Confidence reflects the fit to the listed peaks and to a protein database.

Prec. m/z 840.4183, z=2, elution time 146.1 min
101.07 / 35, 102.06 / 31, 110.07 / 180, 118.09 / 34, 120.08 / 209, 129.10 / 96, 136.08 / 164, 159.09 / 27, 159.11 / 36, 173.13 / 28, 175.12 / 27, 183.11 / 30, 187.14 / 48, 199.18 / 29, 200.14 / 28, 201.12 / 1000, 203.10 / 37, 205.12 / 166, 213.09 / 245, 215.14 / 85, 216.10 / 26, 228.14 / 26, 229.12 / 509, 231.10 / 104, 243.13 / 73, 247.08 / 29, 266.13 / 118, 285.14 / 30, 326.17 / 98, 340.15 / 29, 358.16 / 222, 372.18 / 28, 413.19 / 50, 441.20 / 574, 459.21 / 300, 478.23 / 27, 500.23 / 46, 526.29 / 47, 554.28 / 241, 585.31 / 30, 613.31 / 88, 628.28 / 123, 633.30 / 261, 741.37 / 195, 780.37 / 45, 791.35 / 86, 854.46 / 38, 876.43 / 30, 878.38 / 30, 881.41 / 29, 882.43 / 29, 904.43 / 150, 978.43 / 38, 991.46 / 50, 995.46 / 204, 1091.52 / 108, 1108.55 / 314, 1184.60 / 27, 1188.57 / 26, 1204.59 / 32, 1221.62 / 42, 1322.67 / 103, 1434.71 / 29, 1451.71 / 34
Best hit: N[Deamidated]IETIINTFHQYSV, 0.99
Elemental formula: C76H114N18O25
Calculated monoisotopic mass: 1678.8203 Da
Precursor mass error: +1.1 ppm
Explained intensity: 81%
Backbone bonds with an ion: 11 of 13
Organism: Homo sapiens
Residues the ladder does not order: N1-I2, Q11-Y12
Peak annotations:
101.07	imm Q
102.06	imm E
110.07	imm H
118.09	y1
120.08	imm F
136.08	imm Y
187.14	TI-CO internal
200.14	IN-CO internal
201.12	a2
203.10	ET-CO internal
205.12	y2
213.09	ET-H2O internal
215.14	TI internal
216.10	NT internal
228.14	IN internal
229.12	b2
231.10	ET internal
243.13	IE internal
266.13	HQ internal
285.14	FH internal
340.15	b3-H2O
358.16	b3
413.19	FHQ internal
441.20	b4-H2O
459.21	b4
478.23	y4-H2O
500.23	NTFH internal
554.28	b5-H2O
633.30	y5
780.37	y6
881.41	y7
978.43	y8-NH3
995.46	y8
1091.52	y9-NH3
1108.55	y9
1184.60	b10
1204.59	y10-NH3
1221.62	y10
1322.67	y11
1451.71	y12

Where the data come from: Sample source (organism): Homo sapiens. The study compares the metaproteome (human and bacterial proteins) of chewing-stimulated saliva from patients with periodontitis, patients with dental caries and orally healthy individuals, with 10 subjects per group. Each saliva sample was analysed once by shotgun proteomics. Recorded for this sample: material: stimulated saliva; extract: LysC and trypsin digest; method: nano-LC C18 reversed phase, Q Exactive HF, top12 DDA HCD. Fragmentation technique: HCD.